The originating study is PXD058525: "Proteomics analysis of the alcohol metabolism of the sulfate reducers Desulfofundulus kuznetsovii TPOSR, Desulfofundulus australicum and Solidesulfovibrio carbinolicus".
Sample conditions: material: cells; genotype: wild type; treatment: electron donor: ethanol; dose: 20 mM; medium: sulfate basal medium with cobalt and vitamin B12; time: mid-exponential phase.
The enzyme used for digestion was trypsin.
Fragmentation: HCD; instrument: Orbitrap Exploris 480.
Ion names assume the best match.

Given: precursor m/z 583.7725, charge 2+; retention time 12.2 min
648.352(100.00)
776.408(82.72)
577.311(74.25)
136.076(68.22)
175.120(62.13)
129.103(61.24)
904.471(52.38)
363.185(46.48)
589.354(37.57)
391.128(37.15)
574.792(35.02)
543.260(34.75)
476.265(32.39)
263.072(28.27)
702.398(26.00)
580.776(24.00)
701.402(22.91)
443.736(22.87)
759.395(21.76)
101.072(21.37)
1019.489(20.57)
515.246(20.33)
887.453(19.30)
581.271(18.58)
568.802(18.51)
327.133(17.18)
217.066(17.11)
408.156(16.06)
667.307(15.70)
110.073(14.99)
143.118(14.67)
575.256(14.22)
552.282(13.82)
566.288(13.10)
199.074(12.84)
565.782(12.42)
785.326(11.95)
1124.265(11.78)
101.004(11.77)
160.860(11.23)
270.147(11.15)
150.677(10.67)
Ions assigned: 101.072 is immonium Q, 175.120 is y1, 263.072 is b2, 327.133 is b3-CH4SO, 363.185 is y3, 391.128 is b3, 443.736 is y8-H2O^2, 476.265 is y4, 575.256 is p-NH3^2, 577.311 is y5, 648.352 is y6, 759.395 is y7-NH3, 776.408 is y7, 887.453 is y8-NH3, 904.471 is y8, 1019.489 is y9
Peptide: M[Oxidation]DQQATIGMR
Estimated confidence: 99%
Formula: C45H79N15O17S2
Calculated mass: 1165.5220 Da
Precursor error: +7.3 ppm
Bonds covered: 8 of 9
Stretches of unproven order: G8-M9